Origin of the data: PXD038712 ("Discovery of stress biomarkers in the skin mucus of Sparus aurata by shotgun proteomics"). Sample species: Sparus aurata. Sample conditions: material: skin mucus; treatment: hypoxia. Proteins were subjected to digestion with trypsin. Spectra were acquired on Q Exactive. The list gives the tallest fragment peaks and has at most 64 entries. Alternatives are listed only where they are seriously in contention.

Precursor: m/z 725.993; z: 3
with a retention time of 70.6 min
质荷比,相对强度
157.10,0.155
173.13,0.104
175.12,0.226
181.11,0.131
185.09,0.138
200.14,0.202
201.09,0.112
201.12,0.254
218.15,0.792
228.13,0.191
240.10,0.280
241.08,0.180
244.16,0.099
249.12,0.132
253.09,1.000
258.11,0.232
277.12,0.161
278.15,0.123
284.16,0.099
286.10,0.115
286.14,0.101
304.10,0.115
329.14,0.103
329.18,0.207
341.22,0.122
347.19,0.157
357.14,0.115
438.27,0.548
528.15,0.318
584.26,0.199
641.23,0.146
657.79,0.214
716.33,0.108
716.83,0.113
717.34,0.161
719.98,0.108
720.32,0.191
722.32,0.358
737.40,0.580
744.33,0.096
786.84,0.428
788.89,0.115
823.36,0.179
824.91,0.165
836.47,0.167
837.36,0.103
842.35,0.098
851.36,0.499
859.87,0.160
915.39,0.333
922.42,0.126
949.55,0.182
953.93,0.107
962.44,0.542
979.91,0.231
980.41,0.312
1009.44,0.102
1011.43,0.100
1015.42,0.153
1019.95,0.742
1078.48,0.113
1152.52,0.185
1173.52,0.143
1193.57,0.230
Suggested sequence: HDC(cam)DLLREQFEEEQEAK [70%]; or HDC(cam)DLIREQFEEEQEAK [30%]
These differ only by I and L, which have the same mass.
Precursor neutral mass: 2174.957 Da
Assigned peaks (first sequence):
  253.09 b2
  218.15 y2
  1019.95 y16^2
  962.44 y15^2
  851.36 b13^2
  786.84 b12^2
  722.32 b11^2
  915.39 b14^2
  528.15 b4
  980.41 b15^2+i
  240.10 internal-EQ-H2O
  201.12 y2-NH3
  258.11 internal-EQ
  979.91 b15^2
  657.79 b10^2
  329.18 y3-H2O
  200.14 y2-H2O
  584.26 b9^2
  720.32 parent-NH3^3
  824.91 y13^2
  277.12 internal-FE
  347.19 y3
  1015.42 b16^2
  641.23 b5
  249.12 internal-FE-CO
  201.09 internal-EA
  719.98 parent-H2O^3
  953.93 y15-NH3^2
  329.14 internal-QEA
  1009.44 y8
  1011.43 y16-NH3^2
  842.35 b13-H2O^2